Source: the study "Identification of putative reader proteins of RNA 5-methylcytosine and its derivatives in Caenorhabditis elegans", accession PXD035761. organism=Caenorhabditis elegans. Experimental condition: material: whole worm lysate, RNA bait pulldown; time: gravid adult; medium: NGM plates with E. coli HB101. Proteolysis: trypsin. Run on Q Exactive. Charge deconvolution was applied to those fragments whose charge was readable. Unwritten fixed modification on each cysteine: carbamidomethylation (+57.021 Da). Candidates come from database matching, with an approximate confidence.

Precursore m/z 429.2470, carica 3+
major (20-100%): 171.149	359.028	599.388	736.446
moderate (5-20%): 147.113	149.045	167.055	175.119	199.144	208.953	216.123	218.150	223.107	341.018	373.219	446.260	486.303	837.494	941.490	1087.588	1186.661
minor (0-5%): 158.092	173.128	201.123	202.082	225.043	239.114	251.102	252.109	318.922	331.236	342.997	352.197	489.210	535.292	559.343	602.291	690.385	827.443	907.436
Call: VVSYTHLLPTR
How sure: 99%
Formula: C59H96N16O16
Monoisotopic mass: 1284.7190 Da
Bond coverage: 8 of 10
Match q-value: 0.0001
Protein match: Large ribosomal subunit protein eL27 (rpl-27, P91914)
Residues: 74-84
Species: Caenorhabditis elegans
Measured neutral mass: 1284.719 Da
Order not shown by the fragments: S3-Y4, P9-T10
Ion assignments: 171.149 a2, 736.446 y6, 599.388 y5, 486.303 y4, 1087.588 y9, 837.494 y7, 373.219 y3, 223.107 internal SY-CO, 175.119 y1, 199.144 b2, 1186.661 y10, 251.102 internal SY, 489.210 internal SYTH, 239.114 internal TH, 158.092 y1-NH3, 352.197 internal THL, 535.292 y9-H2O++